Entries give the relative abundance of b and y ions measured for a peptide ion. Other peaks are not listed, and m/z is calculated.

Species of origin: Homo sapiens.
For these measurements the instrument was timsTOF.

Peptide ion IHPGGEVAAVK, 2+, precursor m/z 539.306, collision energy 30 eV
251.1503 | 19% <b2>
348.2030 | 6% <b3>
388.2554 | 11% <y4>
405.2245 | 6% <b4>
462.2459 | 7% <b5>
487.3239 | 3% <y5>
591.2885 | 5% <b6>
616.3665 | 8% <y6>
673.3879 | 4% <y7>
690.3569 | 5% <b7>
730.4094 | 6% <y8>
761.3940 | 9% <b8>
827.4622 | 100% <y9>
832.4312 | 6% <b9>
931.4996 | 9% <b10>
964.5211 | 6% <y10>

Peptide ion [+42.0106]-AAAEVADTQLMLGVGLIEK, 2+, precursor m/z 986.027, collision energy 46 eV
256.1292 | 60% <b3>
276.1554 | 60% <y2>
385.1718 | 89% <b4>
389.2395 | 87% <y3>
484.2402 | 63% <b5>
502.3235 | 29% <y4>
555.2773 | 59% <b6>
559.3450 | 100% <y5>
658.4134 | 24% <y6>
670.3043 | 56% <b7>
715.4349 | 34% <y7>
771.3519 | 97% <b8>
828.5189 | 63% <y8>
899.4105 | 49% <b9>
959.5594 | 34% <y9>
1012.4946 | 71% <b10>
1072.6434 | 40% <y10>
1143.5350 | 27% <b11>
1200.7020 | 70% <y11>
1256.6191 | 34% <b12>
1416.7767 | 19% <y13>
1487.8138 | 43% <y14>
1586.8822 | 48% <y15>

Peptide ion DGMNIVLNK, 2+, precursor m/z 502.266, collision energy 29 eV
261.1557 | 15% <y2>
304.0962 | 13% <b3>
374.2398 | 31% <y3>
418.1391 | 30% <b4>
473.3082 | 100% <y4>
531.2231 | 81% <b5>
586.3923 | 39% <y5>
700.4352 | 84% <y6>
743.3756 | 22% <b7>
831.4757 | 59% <y7>
857.4186 | 17% <b8>
888.4971 | 23% <y8>

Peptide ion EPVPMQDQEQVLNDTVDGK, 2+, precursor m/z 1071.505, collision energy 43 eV
319.1612 | 23% <y3>
326.1711 | 100% <b3>
519.2773 | 54% <y5>
634.3043 | 49% <y6>
748.3472 | 39% <y7>
797.3498 | 44% <b7>
861.4312 | 23% <y8>
960.4996 | 28% <y9>
1588.7449 | 42% <y14>

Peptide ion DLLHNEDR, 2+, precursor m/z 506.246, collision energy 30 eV
229.1183 | 24% <b2>
290.1459 | 27% <y2>
419.1885 | 17% <y3>
479.2613 | 13% <b4>
533.2314 | 53% <y4>
593.3042 | 12% <b5>
670.2903 | 100% <y5>
722.3468 | 9% <b6>
783.3744 | 73% <y6>
896.4584 | 15% <y7>